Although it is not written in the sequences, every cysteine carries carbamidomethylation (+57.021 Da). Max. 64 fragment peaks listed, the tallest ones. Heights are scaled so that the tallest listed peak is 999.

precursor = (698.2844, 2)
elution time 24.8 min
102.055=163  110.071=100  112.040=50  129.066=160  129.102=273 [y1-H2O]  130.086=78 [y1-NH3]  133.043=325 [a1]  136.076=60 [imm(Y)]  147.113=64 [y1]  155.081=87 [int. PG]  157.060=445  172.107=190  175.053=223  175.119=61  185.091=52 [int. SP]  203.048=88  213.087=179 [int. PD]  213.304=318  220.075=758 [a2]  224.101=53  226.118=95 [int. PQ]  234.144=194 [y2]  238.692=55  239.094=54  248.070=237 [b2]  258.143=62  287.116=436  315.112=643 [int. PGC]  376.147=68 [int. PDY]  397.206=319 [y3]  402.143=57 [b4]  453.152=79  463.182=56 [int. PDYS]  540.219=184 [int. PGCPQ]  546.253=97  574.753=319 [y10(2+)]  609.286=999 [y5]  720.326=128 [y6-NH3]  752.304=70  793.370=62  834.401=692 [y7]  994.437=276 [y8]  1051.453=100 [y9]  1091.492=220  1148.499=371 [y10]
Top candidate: CSPGCPQPDYSK
Conf.: 0.99
Calculated mass: 1394.5595 Da
Precursor error: -3.8 ppm
Intensity explained: 69%
Cleavages seen: 8 of 11
Organism: Dreissena polymorpha
Neutral mass: 1394.554 Da
Stretches of unproven order: C1-S2, P6-Q7, P8-D9

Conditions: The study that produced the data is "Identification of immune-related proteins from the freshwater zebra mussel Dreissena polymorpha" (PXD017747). This sample is of Dreissena polymorpha origin. Digestion of the proteins employed trypsin. Instrument | Q Exactive HF.